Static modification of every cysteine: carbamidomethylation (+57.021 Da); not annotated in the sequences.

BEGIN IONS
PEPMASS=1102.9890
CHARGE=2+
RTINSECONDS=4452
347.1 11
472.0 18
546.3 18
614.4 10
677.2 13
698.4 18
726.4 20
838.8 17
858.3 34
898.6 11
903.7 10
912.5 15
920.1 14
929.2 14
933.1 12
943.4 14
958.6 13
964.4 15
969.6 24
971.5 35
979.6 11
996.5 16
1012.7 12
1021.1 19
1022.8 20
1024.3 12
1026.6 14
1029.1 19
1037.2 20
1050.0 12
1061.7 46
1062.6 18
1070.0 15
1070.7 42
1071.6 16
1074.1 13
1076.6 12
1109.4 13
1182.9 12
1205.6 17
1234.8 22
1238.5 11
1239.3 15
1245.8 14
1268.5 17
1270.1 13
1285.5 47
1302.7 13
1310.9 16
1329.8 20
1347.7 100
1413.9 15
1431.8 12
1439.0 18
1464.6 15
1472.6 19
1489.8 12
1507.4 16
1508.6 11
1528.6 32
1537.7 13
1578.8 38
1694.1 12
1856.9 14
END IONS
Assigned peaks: 698.4 is y6; 858.3 is y7; 971.5 is y8; 1285.5 is y11; 1528.6 is y13; 1234.8 is b11; 1347.7 is b12; 1578.8 is b14; 1856.9 is b16; 1037.2 is b18(2+); 1268.5 is y11-NH3; 546.3 is b5-H2O; 1329.8 is b12-H2O; 1489.8 is b13-H2O
Assignment: ELSSFIDKGQELCADYSEN
Posterior probability: 0.99
Modified residues: only the fixed ones
Molecular formula: C93H141N23O37S
Theoretical neutral mass: 2203.9579 Da
Mass error: +2.5 ppm
Intensity explained: 35%
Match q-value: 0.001
From protein: Vitamin D-binding protein (GC, P02774)
Residues: 395-413
Taxon: Homo sapiens
Specificity: one end was not made by the enzyme
Stretches of unproven order: E1-I6, D7-K8, G9-E11, D15-Y16, S17-E18

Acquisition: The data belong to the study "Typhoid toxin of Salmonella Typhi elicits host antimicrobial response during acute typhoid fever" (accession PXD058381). In terms of species, the sample is from Homo sapiens. Plasma proteomics of human participants challenged with wild-type toxigenic or toxin-negative Salmonella Typhi, compared with uninfected baseline samples. The study asks which host proteins are released in response to typhoid toxin during bacteraemia. For digestion, trypsin was used. Acquisition: CID on LTQ Orbitrap Elite. Fragment tolerance: 0.5 m/z.